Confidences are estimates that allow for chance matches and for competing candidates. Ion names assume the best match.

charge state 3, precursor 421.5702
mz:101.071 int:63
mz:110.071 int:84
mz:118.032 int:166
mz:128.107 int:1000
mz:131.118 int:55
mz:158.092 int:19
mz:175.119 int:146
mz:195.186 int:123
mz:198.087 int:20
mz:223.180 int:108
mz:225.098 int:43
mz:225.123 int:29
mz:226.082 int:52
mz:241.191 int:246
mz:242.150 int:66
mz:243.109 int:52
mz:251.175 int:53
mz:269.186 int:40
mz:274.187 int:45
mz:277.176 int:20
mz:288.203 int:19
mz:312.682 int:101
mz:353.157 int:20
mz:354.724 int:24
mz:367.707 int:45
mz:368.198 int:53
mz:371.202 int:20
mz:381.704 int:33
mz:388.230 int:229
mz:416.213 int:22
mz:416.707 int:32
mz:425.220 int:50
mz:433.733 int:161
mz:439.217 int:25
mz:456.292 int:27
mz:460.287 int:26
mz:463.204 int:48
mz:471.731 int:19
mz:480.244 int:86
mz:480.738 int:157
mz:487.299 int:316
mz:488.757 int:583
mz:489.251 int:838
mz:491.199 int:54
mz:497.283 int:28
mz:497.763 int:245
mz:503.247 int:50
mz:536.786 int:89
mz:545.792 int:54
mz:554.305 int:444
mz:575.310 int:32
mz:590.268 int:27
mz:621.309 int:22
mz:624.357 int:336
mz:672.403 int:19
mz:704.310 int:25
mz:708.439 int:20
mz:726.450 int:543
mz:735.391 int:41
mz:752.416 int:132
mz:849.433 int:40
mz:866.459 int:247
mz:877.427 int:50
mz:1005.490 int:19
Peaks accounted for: imm Q 101.071, imm H 110.071, a1 128.107, y1-17 158.092, y1 175.119, a2 241.191, int(LQ) 242.150, int(QN) 243.109, b2-18 251.175, b2 269.186, y2 274.187, y5(2+) 312.682, y6-17(2+) 368.198, y3-17 371.202, y3 388.230, y7-17(2+) 425.220, y7(2+) 433.733, y4 487.299, y8-17(2+) 489.251, y8(2+) 497.763, y9-17(2+) 545.792, y9(2+) 554.305, y5 624.357, y6-17 735.391, y6 752.416, y7-17 849.433, y7 866.459
Possible identities:
  [+42.0106]-LLQNQHVNVR, 85%
  other, 15%
Monoisotopic mass: 1261.6891 Da
Explained intensity: 65%
Bonds covered: 9 of 9
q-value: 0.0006
From protein: Condensin complex subunit 1 (dpy-28, Q9U2M1)
Position in protein: 386-395
Species: Caenorhabditis elegans
Stretches of unproven order: none

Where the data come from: Sample origin: Caenorhabditis elegans. Conditions of this sample: treatment: BS3 cross-linking; dose: 0.5 mM BS3; extract: in-gel trypsin digest of cross-linked bands. Enzyme used for proteolysis: trypsin. Recorded on Orbitrap Ascend.